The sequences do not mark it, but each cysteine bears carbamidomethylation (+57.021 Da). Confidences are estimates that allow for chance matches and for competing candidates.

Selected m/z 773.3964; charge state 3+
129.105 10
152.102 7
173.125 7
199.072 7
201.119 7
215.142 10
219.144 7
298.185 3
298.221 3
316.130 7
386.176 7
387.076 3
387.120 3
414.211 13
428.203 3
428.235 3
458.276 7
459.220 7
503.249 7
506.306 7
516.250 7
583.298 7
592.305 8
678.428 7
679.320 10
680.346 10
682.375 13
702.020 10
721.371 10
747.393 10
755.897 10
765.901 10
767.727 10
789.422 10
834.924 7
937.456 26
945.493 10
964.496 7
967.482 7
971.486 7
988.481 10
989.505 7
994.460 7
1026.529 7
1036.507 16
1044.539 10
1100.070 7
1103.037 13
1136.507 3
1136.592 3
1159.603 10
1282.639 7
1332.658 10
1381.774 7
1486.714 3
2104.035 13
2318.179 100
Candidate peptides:
* LTTDYFKGVEKVESASDVTTK: 90%
Bond coverage: 8 of 20
Measured neutral mass: 2317.167 Da
Order taken from the database: T3-F6, K7-K11, S16-K21
Fragment annotation: y7 = 721.371, y9 = 937.456, y10 = 1036.507, y15^2 = 789.422, y19 = 2104.035, y19^3 = 702.020, y20^2 = 1103.037, b2 = 215.142, b13^2 = 755.897, b15^2 = 834.924, b12-H2O^2 = 682.375, b13-NH3^2 = 747.393, p-NH3^3 = 767.727, p = 2318.179

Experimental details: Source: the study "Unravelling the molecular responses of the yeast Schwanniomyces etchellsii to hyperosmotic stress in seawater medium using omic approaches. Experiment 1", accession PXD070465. Conditions of this sample: organism: Schwanniomyces etchellsii; strain: CECT 11406; material: yeast cells. The peptides come from proteins digested with trypsin. Spectra from TripleTOF 6600+.